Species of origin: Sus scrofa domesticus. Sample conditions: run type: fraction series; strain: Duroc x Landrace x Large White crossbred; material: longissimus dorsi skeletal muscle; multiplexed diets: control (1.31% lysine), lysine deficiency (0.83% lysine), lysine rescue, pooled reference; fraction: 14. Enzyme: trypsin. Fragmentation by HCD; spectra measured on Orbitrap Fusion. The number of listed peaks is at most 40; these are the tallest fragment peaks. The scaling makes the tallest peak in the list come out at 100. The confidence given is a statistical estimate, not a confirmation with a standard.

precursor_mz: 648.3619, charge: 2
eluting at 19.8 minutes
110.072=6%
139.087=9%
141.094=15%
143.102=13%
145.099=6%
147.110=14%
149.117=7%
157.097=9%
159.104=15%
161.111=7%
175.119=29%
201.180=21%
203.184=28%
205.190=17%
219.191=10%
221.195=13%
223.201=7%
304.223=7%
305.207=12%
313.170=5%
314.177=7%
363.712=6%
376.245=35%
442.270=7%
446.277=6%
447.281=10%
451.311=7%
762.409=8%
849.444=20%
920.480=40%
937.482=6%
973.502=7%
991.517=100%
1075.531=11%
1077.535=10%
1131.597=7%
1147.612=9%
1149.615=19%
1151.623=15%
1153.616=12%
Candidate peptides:
- (+304.21)-AASSTQSLAR: 0.99
Modified residues: an iTRAQ 8-plex tag on the N-terminus; Calculated mass: 1294.7148 Da; Error: -4.3 ppm; Matched intensity: 26%; Protein match: Nuclear mitotic apparatus protein 1 (NUMA1, A0A0B8RSH5); Protein positions: 1830-1839; Residues the ladder does not order: S4-Q6, L8-A9
Peaks accounted for:
| m/z | ion |
|---|---|
| 175.119 | y1 |
| 376.245 | b1 |
| 446.277 | y4 |
| 447.281 | b2 |
| 762.409 | y7 |
| 849.444 | y8 |
| 920.480 | y9 |
| 937.482 | b7 |